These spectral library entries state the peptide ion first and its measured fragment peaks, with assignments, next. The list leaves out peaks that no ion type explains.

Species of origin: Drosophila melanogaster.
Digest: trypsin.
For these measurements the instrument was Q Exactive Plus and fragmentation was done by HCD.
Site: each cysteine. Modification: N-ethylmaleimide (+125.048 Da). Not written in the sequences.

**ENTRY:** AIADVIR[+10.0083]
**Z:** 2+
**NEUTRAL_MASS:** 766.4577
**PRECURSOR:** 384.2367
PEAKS
72.082 [50] Imm-V
86.097 [527] Imm-L/I
157.134 [1000] a2
185.128 [326] b2
256.166 [12] b3
286.140 [19] internal ADV
298.212 [22] y2
397.280 [155] y3
512.307 [106] y4
583.344 [534] b6
//
Match confidence: firm